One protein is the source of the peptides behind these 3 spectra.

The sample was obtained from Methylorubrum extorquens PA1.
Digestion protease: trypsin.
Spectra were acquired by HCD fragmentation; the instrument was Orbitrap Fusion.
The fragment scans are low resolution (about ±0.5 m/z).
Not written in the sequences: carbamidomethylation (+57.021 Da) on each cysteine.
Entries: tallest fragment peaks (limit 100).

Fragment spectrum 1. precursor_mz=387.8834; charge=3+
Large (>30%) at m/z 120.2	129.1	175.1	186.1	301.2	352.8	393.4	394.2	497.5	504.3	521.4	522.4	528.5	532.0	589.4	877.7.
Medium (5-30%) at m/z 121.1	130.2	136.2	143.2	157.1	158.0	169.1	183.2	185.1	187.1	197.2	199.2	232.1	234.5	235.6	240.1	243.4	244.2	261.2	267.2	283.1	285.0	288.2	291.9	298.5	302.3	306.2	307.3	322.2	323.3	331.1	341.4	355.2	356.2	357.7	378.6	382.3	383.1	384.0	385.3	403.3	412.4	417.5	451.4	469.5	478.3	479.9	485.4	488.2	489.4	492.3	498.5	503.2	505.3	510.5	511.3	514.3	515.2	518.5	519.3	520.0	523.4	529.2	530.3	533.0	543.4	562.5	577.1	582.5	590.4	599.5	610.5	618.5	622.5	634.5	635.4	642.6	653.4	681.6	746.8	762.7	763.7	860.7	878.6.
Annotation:
ion	m/z
a(2)	129.1
y(1)	175.1
b(5)	528.5
y(4)	521.4
y(3)	393.4
Imm-F	120.2
y(7)	877.7
y(9)^2+	532.0
y(2)	322.2
b(2)	157.1
b(7)^2+	385.3
y(5)	634.5
y(6)	762.7
Putative peptide: VGKDQLQAFR
Confidence: almost certain, 99%
Alternatives: none in contention

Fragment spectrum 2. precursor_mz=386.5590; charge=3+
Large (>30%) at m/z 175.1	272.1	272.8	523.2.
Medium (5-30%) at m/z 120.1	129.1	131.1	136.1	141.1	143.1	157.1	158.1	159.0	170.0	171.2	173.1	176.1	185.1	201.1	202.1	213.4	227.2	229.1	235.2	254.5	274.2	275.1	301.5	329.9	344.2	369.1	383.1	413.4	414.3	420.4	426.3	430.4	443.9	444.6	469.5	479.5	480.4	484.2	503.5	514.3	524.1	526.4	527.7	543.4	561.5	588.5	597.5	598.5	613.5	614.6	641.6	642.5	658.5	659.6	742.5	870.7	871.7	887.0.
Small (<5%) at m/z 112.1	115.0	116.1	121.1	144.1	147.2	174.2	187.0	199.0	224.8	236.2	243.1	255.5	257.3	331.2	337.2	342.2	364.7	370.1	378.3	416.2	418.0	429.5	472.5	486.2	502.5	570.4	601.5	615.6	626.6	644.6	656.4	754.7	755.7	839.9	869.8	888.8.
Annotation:
ion	m/z
y(9)^2+	523.2
b(3)	272.1
y(1)	175.1
y(8)^2+	479.5
a(2)	173.1
y(1)-18	157.1
b(2)	201.1
y(7)^2+	443.9
y(5)^2+	329.9
y(4)-17	526.4
y(3)	430.4
y(5)	658.5
y(4)	543.4
y(2)	331.2
Putative peptide: ISADLDIVRR
Confidence: almost certain, 99%
Alternatives: none in contention

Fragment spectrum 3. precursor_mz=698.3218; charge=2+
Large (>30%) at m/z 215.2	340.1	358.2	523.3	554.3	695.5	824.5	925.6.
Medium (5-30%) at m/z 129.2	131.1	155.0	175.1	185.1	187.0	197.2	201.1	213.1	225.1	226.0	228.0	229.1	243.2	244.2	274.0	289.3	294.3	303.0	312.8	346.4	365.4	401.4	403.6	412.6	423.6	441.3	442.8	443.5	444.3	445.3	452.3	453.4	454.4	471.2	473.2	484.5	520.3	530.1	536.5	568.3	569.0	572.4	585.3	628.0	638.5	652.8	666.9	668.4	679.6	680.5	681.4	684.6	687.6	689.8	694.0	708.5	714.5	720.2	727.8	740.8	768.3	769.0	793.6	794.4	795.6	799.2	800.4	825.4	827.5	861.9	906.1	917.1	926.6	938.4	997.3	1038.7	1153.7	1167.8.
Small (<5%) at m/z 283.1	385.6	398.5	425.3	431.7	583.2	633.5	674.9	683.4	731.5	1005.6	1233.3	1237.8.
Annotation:
ion	m/z
y(8)	925.6
y(6)	695.5
a(2)	215.2
y(7)	824.5
b(3)	358.2
b(3)-18	340.1
y(4)	523.3
b(5)-18	554.3
b(2)-18	225.1
b(4)-18	453.4
b(4)	471.2
y(3)	452.3
y(1)	175.1
b(2)	243.2
y(7) 13C	825.4
b(4)-18 13C	454.4
y(9)	1038.7
y(5)	638.5
b(5)	572.4
y(2)	289.3
b(6)-18	683.4
Putative peptide: ELDLTEGDAYNR
Confidence: almost certain, 99%
Alternatives: none in contention

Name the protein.
Outer membrane protein assembly factor BamA (bamA, A0A2N9ASX0).

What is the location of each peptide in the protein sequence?
ISADLDIVRR (230-239), ELDLTEGDAYNR (382-393), VGKDQLQAFR (848-857).

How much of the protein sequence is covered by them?
Coverage by residue: 32 of 864 (4%).